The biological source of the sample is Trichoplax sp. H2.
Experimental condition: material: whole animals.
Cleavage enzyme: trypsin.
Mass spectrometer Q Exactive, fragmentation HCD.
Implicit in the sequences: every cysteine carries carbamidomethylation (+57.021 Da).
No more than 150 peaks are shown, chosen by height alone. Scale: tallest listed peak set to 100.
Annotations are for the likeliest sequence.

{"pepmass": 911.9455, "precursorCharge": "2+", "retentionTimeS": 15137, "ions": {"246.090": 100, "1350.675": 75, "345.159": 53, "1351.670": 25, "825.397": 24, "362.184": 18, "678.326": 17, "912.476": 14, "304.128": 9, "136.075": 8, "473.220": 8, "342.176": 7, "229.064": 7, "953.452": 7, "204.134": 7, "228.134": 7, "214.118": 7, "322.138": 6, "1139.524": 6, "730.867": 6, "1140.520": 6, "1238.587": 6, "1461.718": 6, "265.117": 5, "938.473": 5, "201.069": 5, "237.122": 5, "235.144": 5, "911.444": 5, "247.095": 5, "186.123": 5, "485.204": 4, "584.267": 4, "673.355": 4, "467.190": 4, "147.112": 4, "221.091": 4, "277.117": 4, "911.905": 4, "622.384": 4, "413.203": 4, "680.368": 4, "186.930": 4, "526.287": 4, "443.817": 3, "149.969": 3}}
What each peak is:
  147.11 y1 +K
  678.33 y6
  825.40 y7 +F
  938.47 y8 +I
  1350.68 y12
  246.09 b2 +MN
  345.16 b3 +V
  473.22 b4 +Q
  1461.72 y13-17
  730.87 y13-18(2+)
  229.06 b2-17
  186.12 internal NV-28
  214.12 internal NV
  228.13 internal VQ
  342.18 internal NVQ
  413.20 internal PSEV
  526.29 internal PSEVI
  673.36 internal PSEVIF
  247.10 b2 M+1
  1351.67 y12 M+1
Ranked matches:
* MNVQPSEVIFLDDSTK, 90%
Modified residues: none | Molecular formula: C79H127N19O28S | Calculated monoisotopic mass: 1821.8819 Da | Protein: AB hydrolase-1 domain-containing protein (TRIADDRAFT_64238, B3S705) | Position in protein: 176-191 | Measured neutral mass: 1821.876 Da | Order not shown by the fragments: M1-N2, P5-V8, L11-T15